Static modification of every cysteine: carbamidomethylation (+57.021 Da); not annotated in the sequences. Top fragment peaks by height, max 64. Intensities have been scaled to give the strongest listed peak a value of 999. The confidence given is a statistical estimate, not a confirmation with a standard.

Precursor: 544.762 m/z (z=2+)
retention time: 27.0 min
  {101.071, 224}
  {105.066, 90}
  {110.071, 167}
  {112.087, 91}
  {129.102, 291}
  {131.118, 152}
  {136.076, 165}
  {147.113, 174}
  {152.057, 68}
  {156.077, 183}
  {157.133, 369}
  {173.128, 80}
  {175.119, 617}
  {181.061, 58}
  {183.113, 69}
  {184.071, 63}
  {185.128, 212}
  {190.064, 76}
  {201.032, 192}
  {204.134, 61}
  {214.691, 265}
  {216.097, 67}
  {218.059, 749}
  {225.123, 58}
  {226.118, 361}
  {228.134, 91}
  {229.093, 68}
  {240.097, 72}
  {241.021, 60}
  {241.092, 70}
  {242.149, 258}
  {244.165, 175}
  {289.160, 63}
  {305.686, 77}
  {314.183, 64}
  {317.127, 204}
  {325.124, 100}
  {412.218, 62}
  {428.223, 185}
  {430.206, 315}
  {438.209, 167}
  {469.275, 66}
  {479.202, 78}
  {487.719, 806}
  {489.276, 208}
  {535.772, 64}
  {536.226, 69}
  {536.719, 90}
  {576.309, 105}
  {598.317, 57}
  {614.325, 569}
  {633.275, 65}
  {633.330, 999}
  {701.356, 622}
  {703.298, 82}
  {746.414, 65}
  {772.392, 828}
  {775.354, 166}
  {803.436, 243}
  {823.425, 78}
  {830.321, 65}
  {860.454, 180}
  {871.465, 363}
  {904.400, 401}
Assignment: GCVASPVEGGR
Confidence in the match: 99%
PTMs: only the fixed ones
Molecular formula: C43H73N15O16S
Theoretical neutral mass: 1087.5080 Da
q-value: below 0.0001
Observed mass: 1087.509 Da
What each peak is: 772.392 -> y8, 218.059 -> b2, 701.356 -> y7, 175.119 -> y1, 614.325 -> y6, 871.465 -> y9, 317.127 -> b3, 112.087 -> imm R-NH3, 190.064 -> a2, 289.160 -> y3

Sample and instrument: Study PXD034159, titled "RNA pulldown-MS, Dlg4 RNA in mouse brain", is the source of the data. Taxonomy: Mus musculus. Sample details: material: brain lysate; extract: RNA pulldown eluate (biotin elution). The proteins were cleaved with trypsin. The peptides were measured on Q Exactive HF.